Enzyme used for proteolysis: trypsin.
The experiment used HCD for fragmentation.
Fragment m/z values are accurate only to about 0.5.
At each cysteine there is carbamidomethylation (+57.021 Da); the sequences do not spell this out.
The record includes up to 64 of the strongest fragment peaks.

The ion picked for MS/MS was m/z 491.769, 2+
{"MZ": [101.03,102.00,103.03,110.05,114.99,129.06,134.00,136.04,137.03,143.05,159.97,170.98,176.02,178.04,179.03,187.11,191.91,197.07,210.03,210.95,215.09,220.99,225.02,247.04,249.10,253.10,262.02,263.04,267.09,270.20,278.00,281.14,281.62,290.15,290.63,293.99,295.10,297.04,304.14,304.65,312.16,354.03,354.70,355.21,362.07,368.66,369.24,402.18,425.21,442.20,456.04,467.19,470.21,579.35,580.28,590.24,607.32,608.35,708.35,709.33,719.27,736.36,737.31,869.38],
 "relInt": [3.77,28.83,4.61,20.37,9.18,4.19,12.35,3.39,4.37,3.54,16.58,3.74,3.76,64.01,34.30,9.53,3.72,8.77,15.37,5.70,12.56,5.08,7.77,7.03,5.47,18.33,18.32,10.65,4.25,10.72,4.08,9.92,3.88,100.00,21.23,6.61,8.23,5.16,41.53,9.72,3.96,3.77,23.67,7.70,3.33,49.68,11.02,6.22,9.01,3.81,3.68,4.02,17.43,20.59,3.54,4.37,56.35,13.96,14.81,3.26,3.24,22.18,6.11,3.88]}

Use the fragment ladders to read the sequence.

The precursor at m/z 491.769, charge 2+, has a neutral mass of 981.523 Da.

y ions, from the C-terminus, starting at water plus a proton (19.018):
y1 134.00: +114.98 = D
y2 247.04: +113.04 = L/I
y? 869.38: +622.34 = a gap (residues unknown)
How far from the last y ion to MH+? 113.15 = L/I

From the N-terminus, the b series, with one proton (1.007) as its origin:
b2 270.20: +269.19 = a gap, perhaps L/I + R
b4 470.21: +200.01 = a gap, perhaps A + E, or L/I + S, or T + V
b5 607.32: +137.11 = H
b6 736.36: +129.04 = E
Between the last b ion and the whole peptide (MH+ - H2O): 228.16 = a gap, perhaps D + L/I, or E + V, or M + P, or N + N

b 270.20 plus y 869.38 differs from the neutral mass plus two protons by 156.04 = R

Putting the steps together: LR<200.01>HELD. This is not a full sequence. L stands for leucine or isoleucine, which have the same mass.

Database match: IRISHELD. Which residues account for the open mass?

- IS: calculated 200.116, observed 200.01
Calculated mass 981.524 Da; observed 981.523 Da.

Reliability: 99%
Peak identities: 134.00 is y1, 247.04 is y2, 869.38 is y7, 270.20 is b2, 470.21 is b4, 607.32 is b5, 304.14 is b5^2, 736.36 is b6, 368.66 is b6^2, 425.21 is b7^2, 253.10 is b2-17, 590.24 is b5-17, 719.27 is b6-17, 355.21 is a3, 579.35 is a5, 708.35 is a6, 110.05 is imm H, 608.35 is b5 M+1, 737.31 is b6 M+1